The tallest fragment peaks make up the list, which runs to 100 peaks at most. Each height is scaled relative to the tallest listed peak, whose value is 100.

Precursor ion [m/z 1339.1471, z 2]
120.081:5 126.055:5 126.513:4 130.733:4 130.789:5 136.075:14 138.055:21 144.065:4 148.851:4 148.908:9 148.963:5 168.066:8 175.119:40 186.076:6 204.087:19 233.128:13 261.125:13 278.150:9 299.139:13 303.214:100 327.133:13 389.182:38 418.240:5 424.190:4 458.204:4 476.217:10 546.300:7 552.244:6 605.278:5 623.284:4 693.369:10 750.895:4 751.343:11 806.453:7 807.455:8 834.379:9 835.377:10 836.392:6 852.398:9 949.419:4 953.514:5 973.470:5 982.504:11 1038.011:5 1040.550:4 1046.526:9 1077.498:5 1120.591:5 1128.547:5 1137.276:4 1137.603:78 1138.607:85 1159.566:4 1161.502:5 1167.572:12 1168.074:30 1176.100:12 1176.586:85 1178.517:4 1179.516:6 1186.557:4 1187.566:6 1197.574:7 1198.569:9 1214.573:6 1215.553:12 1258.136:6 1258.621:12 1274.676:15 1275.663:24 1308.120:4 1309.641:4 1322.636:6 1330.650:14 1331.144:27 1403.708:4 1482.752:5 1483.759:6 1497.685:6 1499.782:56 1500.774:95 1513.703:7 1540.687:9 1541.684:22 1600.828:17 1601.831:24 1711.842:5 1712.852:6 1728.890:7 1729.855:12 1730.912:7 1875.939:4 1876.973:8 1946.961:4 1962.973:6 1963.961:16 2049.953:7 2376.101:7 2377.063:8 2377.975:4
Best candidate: YYPYQSFQTPQHPSFLFQDKR
Certainty: secure
PTMs: none
Calculated mass: 2676.2761 Da
Matched intensity: 61%
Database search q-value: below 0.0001
Protein match: Galectin-3-binding protein (LGALS3BP, Q08380)
Neutral mass: 2676.280 Da
Stretches of unproven order: Y4-Q5, P10-Q11
Peak labels: y1 +R 175.119, y2 +K 303.214, y3 +D 418.240, y4 +Q 546.300, y5 +F 693.369, y6 +L 806.453, y7 +F 953.514, y8 +S 1040.550, y9 +P 1137.603, y10 +H 1274.676, y12 +PQ 1499.782, y13 +T 1600.828, y14 +Q 1728.890, y15 +F 1875.939, y16 +S 1962.973, y19^2 +PYQ 1176.100, b2 +YY 327.133, b3 +P 424.190, b7 949.419, b9 +QT 1178.517, b12 +PQH 1540.687, y9-NH3 1120.591, y12-NH3 1482.752, y14-NH3 1711.842, y16-NH3^2 973.470, y19-NH3^2 1167.572, b9-NH3 1161.502, b19-NH3^2 1179.516, a2 299.139, prec-NH3^2 1330.650, internal PYQ 389.182, internal PYQS 476.217, internal YPYQ 552.244, internal PYQSF 623.284, internal PYQSFQ 751.343, immonium F 120.081, immonium Y 136.075, y9 M+1 1138.607, y19-NH3^2 M+1 1168.074, prec-NH3^2 M+1 1331.144, y12-NH3 M+1 1483.759, y12 M+1 1500.774, y13 M+1 1601.831, y14-NH3 M+1 1712.852

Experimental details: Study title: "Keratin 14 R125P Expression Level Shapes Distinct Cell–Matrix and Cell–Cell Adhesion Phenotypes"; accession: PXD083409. The sample derives from Homo sapiens. The digestion used trypsin. The measurements were made on Q Exactive HF.